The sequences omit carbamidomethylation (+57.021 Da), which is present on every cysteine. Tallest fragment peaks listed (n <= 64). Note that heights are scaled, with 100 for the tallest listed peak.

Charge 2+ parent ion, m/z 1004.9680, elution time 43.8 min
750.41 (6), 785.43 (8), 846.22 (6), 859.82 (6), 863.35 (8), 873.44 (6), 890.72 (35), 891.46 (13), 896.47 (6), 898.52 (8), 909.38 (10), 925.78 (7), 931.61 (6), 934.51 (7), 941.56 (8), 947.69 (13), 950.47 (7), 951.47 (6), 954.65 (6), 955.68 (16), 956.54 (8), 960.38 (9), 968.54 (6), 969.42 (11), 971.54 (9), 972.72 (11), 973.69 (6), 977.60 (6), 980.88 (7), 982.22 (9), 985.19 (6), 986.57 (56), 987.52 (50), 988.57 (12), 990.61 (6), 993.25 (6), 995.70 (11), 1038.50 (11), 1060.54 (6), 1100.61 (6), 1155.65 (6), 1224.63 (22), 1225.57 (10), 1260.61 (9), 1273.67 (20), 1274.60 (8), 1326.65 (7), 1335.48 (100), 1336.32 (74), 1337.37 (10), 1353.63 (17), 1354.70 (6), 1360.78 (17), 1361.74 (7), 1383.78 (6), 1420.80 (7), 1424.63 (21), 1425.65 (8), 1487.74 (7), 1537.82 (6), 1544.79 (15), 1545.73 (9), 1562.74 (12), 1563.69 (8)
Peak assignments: {"y8+": 909.38, "y9+ +E": 1038.50, "y10+ +W": 1224.63, "y11+ +E": 1353.63, "y12+ +A": 1424.63, "y13+ +I": 1537.82, "y16++ +KED": 955.68, "b7+": 785.43, "b8+ +W": 971.54, "b9+ +E": 1100.61, "b12+ +NCL": 1487.74, "b8-NH3+": 954.65, "y8-H2O+ or y15++": 891.46, "y10+ iso1": 1225.57, "y11+ iso1": 1354.70, "y12+ iso1": 1425.65}
Candidate: VKEDIAEWENCLSSNSK (prob. 99%)
Modified residues: only the fixed ones
Chemical formula: C84H133N23O32S
Calculated mass: 2007.9208 Da
Share of listed intensity explained: 21%
Backbone bonds with an ion: 8 of 16
Measured neutral mass: 2007.921 Da
Stretches of unproven order: K2-D4, N10-L12, S13-K17

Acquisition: The sample was taken from Chlamydomonas reinhardtii. Conditions of this sample: run type: fraction series; material: whole cells; fraction: 50. Peptides were generated by digestion with trypsin. Ion dissociation was performed by CID. Expect fragment mass errors of up to 0.5 m/z.